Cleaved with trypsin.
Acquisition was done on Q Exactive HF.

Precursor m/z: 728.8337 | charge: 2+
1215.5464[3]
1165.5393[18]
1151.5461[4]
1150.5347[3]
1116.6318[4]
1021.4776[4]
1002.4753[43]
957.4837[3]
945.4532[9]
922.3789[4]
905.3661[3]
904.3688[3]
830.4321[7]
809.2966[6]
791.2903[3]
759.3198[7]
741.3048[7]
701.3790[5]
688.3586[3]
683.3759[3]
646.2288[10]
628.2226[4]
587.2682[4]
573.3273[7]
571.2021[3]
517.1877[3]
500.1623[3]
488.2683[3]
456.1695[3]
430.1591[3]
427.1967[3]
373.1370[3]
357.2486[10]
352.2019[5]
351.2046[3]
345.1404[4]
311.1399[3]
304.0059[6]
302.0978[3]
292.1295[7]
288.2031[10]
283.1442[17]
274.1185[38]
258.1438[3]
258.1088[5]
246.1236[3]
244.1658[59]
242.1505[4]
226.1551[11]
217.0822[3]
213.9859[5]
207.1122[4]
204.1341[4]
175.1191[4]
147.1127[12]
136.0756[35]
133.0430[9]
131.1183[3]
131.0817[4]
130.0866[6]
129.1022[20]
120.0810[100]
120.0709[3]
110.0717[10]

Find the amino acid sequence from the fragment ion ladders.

In neutral form, the 2+ precursor at m/z 728.8337 has a mass of 1455.653 Da.

y ions read from the C-terminal end; the starting point is water plus a proton (19.018):
y1 147.1127: +128.0949 = K
y2 244.1658: +97.0531 = P
y3 357.2486: +113.0828 = L/I
y5 573.3273: +216.0787 = possibly D + T, or E + S (order not shown)
y6 701.3790: +128.0517 = Q
y7 830.4321: +129.0531 = E
y8 945.4532: +115.0211 = D
y9 1002.4753: +57.0221 = G
y10 1165.5393: +163.0640 = Y
From the last y ion up to MH+: 291.12 = possibly Q + Y (order not shown)

These steps get as far as <gap 291.12>YGDEQ<gap 216.0787>LPK, leaving the gaps open. Read L as L or I.

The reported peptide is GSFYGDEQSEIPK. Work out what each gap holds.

291.12: GSF, 291.122 by calculation
216.0787: SE, 216.075 by calculation
Calculated mass 1455.652 Da; observed 1455.653 Da.

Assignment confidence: very strong
Identified fragments:
120.0810: imm F
129.1022: y1-18
130.0866: y1-17
136.0756: imm Y
147.1127: y1
217.0822: SE internal
226.1551: y2-18
244.1658: y2
258.1088: EQ internal
274.1185: b3-18
283.1442: FY-28 internal
292.1295: b3
302.0978: GDE internal
311.1399: FY internal
345.1404: EQS internal
357.2486: y3
373.1370: DEQ internal
430.1591: GDEQ internal
573.3273: y5
683.3759: y6-18
701.3790: y6
830.4321: y7
945.4532: y8
1002.4753: y9
1165.5393: y10